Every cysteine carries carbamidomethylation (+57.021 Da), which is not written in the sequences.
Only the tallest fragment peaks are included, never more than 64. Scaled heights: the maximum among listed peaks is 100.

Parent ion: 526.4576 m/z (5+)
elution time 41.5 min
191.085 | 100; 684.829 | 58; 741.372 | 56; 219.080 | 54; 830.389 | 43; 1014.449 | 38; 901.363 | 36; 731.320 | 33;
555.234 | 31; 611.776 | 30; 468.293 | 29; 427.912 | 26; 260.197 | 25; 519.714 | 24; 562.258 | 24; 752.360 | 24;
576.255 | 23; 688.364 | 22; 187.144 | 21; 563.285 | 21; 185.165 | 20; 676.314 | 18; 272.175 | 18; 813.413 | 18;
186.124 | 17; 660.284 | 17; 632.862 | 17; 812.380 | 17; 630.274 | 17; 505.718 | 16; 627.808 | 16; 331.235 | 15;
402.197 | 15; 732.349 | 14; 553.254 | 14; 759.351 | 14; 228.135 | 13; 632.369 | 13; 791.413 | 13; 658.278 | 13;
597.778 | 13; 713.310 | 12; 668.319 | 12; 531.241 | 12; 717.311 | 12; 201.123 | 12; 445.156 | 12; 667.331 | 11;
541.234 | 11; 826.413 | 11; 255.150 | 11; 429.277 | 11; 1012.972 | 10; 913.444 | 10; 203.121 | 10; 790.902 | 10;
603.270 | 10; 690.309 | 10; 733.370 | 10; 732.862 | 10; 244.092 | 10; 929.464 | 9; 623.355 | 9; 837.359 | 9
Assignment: SMVTGKDEEAVLNEAERGEDHALK (probable, 90%)
Calculated mass: 2627.2497 Da
Matched intensity: 38%
Cleavages seen: 11 of 23
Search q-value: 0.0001
Order not fixed by the main ion series: S1-M2, V3-K6, D7-E9, A15-D20, L23-K24
Matched peaks:
191.085 | 100 (a2); 684.829 | 58 (y12²⁺); 741.372 | 56 (y13²⁺); 219.080 | 54 (b2); 830.389 | 43 (?); 1014.449 | 38 (?); 901.363 | 36 (?); 731.320 | 33 (?);
555.234 | 31 (?); 611.776 | 30 (?); 468.293 | 29 (y4); 427.912 | 26 (?); 260.197 | 25 (y2); 519.714 | 24 (?); 562.258 | 24 (?); 752.360 | 24 (b14²⁺);
576.255 | 23 (?); 688.364 | 22 (?); 187.144 | 21 (?); 563.285 | 21 (y10²⁺); 185.165 | 20 (?); 676.314 | 18 (y12-NH3²⁺); 272.175 | 18 (?); 813.413 | 18 (?);
186.124 | 17 (?); 660.284 | 17 (?); 632.862 | 17 (?); 812.380 | 17 (?); 630.274 | 17 (?); 505.718 | 16 (?); 627.808 | 16 (y11²⁺); 331.235 | 15 (y3);
402.197 | 15 (TGKD internal); 732.349 | 14 (?); 553.254 | 14 (?); 759.351 | 14 (?); 228.135 | 13 (?); 632.369 | 13 (?); 791.413 | 13 (?); 658.278 | 13 (?);
597.778 | 13 (?); 713.310 | 12 (?); 668.319 | 12 (?); 531.241 | 12 (?); 717.311 | 12 (?); 201.123 | 12 (?); 445.156 | 12 (DEEA internal); 667.331 | 11 (?);
541.234 | 11 (?); 826.413 | 11 (y15²⁺); 255.150 | 11 (?); 429.277 | 11 (?); 1012.972 | 10 (y18²⁺); 913.444 | 10 (?); 203.121 | 10 (?); 790.902 | 10 (y14²⁺);
603.270 | 10 (?); 690.309 | 10 (?); 733.370 | 10 (y13-NH3²⁺+i); 732.862 | 10 (y13-NH3²⁺); 244.092 | 10 (?); 929.464 | 9 (?); 623.355 | 9 (?); 837.359 | 9 (?)

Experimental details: For digestion, trypsin was used. Fragmentation by HCD; spectra measured on Q Exactive.